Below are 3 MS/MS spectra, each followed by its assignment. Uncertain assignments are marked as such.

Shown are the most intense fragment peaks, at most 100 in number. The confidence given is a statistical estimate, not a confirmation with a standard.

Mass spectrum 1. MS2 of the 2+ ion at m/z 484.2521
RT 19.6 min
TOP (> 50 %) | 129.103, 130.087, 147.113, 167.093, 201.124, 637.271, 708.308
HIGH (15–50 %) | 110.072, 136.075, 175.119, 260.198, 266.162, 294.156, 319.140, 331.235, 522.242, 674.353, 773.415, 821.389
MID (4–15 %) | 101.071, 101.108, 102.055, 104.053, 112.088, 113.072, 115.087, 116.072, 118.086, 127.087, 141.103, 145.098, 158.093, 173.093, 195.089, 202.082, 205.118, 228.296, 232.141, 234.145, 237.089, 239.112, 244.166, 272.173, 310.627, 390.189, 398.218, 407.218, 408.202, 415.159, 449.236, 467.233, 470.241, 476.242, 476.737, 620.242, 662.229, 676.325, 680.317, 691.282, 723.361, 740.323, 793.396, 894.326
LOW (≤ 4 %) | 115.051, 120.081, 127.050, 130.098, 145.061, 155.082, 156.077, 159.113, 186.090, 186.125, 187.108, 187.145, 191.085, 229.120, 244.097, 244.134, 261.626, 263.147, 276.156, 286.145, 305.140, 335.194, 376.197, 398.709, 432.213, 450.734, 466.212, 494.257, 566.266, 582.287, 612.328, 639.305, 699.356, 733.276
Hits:
* H(cam)VNNDALK, low, 55%
* (cam)-HVNNDALK, very low, 35%
Localization is not certain.
Assigned peaks for the first candidate:
m/z 101.11: imm. K
m/z 110.07: imm. H
m/z 129.10: y1-H2O
m/z 130.09: y1-NH3
m/z 147.11: y1
m/z 167.09: a1
m/z 260.20: y2
m/z 261.63: b4++
m/z 266.16: a2
m/z 294.16: b2
m/z 310.63: b5-NH3++
m/z 319.14: b5++
m/z 331.24: y3
m/z 390.19: b3-H2O
m/z 408.20: b3
m/z 415.16: int. NNDA
m/z 522.24: b4
m/z 620.24: b5-NH3
m/z 637.27: b5
m/z 674.35: y6
m/z 680.32: a6
m/z 691.28: b6-NH3
m/z 708.31: b6
m/z 773.42: y7
m/z 793.40: a7
m/z 821.39: b7

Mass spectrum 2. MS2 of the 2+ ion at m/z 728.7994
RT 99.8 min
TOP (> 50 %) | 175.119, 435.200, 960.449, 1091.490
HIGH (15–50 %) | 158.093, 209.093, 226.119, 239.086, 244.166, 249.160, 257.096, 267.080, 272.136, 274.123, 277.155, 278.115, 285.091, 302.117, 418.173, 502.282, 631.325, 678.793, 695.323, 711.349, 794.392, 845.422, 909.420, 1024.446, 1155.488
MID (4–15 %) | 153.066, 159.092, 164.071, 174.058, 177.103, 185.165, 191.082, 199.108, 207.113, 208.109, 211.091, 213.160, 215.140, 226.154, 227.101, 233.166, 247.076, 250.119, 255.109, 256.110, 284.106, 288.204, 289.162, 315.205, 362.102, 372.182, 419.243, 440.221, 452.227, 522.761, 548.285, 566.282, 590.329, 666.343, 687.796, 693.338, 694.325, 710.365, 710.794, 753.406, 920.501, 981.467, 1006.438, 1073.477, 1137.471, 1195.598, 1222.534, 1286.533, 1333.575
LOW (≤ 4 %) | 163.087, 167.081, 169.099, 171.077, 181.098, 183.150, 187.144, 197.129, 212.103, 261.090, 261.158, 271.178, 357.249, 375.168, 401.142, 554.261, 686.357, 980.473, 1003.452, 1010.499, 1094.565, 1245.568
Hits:
* (ac)-QMMDDVEM(ox)MIR, moderate, 75%
* anything else, very low, 25%
Assigned peaks:
m/z 158.09: y1-NH3
m/z 171.08: b1
m/z 175.12: y1
m/z 271.18: y2-NH3
m/z 274.12: a2
m/z 284.11: b2-H2O
m/z 285.09: b2-NH3
m/z 288.20: y2
m/z 302.12: b2
m/z 362.10: int. MDD
m/z 419.24: y3
m/z 502.28: y4-CH4SO
m/z 566.28: y4
m/z 631.33: y5-CH4SO
m/z 695.32: y5
m/z 794.39: y6
m/z 845.42: y7-CH4SO
m/z 909.42: y7
m/z 960.45: y8-CH4SO
m/z 1006.44: y8-H2O
m/z 1024.45: y8
m/z 1091.49: y9-CH4SO
m/z 1137.47: y9-H2O
m/z 1155.49: y9
m/z 1222.53: y10-CH4SO
m/z 1286.53: y10

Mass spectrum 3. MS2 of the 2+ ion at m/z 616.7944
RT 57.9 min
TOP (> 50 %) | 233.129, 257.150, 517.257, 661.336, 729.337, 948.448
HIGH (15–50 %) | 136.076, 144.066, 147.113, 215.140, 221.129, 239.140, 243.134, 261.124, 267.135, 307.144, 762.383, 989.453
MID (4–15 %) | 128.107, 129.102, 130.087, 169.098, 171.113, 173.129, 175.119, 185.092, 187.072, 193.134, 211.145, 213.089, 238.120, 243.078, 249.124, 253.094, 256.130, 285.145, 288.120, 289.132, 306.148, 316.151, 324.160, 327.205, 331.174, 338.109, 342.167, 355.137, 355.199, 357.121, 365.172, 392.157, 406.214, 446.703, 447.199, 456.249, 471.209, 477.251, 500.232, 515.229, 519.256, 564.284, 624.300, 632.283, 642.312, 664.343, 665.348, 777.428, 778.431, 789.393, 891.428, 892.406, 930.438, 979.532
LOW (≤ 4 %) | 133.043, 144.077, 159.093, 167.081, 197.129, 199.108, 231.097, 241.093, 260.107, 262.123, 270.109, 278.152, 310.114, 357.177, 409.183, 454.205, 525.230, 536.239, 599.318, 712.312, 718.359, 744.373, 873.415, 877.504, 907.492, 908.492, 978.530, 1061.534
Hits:
* (ac)-ELGETPSAVC(cam)K, moderate, 75%
* anything else, very low, 25%
Assigned peaks:
m/z 129.10: y1-H2O
m/z 130.09: y1-NH3
m/z 133.04: imm. C(cam)
m/z 144.07: a1
m/z 147.11: y1
m/z 238.12: int. PSA-H2O
m/z 256.13: int. PSA
m/z 257.15: a2
m/z 267.14: b2-H2O
m/z 270.11: int. GET-H2O
m/z 285.15: b2
m/z 288.12: int. GET
m/z 289.13: y2-H2O
m/z 307.14: y2
m/z 324.16: b3-H2O
m/z 331.17: y6++
m/z 342.17: b3
m/z 355.20: int. PSAV
m/z 357.18: int. TPSA
m/z 406.21: y3
m/z 471.21: b4
m/z 477.25: y4
m/z 515.23: int. PSAVC(cam)
m/z 564.28: y5
m/z 661.34: y6
m/z 744.37: y7-H2O
m/z 762.38: y7
m/z 873.42: y8-H2O
m/z 891.43: y8
m/z 930.44: y9-H2O
m/z 948.45: y9
m/z 1061.53: y10

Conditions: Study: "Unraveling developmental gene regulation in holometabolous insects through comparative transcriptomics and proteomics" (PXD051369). Biological source: Bombyx mori. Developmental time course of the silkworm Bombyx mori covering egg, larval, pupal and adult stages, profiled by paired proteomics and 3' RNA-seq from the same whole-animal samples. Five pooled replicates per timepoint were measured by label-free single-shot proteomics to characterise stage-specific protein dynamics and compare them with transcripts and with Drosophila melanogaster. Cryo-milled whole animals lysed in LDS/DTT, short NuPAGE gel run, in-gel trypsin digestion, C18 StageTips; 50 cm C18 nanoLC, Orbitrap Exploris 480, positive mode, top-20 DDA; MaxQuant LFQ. Sample conditions: material: whole animal; time: pupa, day 3 post-pupation; stage: pupa. Cleavage enzyme: trypsin. Instrument = Orbitrap Exploris 480; fragmentation = HCD.